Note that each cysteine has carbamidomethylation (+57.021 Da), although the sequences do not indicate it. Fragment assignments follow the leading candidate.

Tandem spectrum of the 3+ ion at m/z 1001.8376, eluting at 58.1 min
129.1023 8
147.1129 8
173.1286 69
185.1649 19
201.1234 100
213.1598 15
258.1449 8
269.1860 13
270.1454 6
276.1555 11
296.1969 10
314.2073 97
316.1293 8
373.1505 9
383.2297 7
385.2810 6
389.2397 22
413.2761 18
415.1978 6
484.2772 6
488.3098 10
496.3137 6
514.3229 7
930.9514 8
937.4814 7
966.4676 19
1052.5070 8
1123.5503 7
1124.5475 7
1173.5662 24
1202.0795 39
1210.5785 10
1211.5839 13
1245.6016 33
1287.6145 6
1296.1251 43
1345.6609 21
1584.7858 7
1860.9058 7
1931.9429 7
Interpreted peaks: y1-H2O (129.1023); y1 (147.1129); a2 (173.1286); IV-CO internal (185.1649); b2 (201.1234); IV internal (213.1598); y2-H2O (258.1449); y2 (276.1555); b3-H2O (296.1969); b3 (314.2073); PW[+31.9898] internal (316.1293); GPW[+31.9898] internal (373.1505); a4 (385.2810); y3 (389.2397); b4 (413.2761); PW[+31.9898]V internal (415.1978); y4 (488.3098); b5-H2O (496.3137); b5 (514.3229); y15^2 (930.9514); y16^2 (966.4676); y19^2 (1173.5662); y20^2 (1202.0795); y21^2 (1245.6016); y22-NH3^2 (1287.6145); y22^2 (1296.1251); y23^2 (1345.6609); y13 (1584.7858); y15 (1860.9058); y16 (1931.9429)
Possible identities:
- SIIVTSGPW[+31.9898]VAFEQSNFRGEMFVLEK, probability 85%
Modifications: dioxidation on W9
Elemental formula: C137H207N33O41S
Theoretical neutral mass: 3002.4848 Da
Matched intensity: 88%
Protein: Beta-crystallin B1 (CRYBB1, P07318)
Residues: 94-119
Taxon: Bos taurus

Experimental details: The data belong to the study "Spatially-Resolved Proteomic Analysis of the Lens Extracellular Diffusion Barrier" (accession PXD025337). The sample was obtained from Bos taurus. Sample conditions: material: lens cortex (laser capture microdissected). Proteins were subjected to digestion with trypsin. Spectra were recorded on Q Exactive Plus using HCD fragmentation.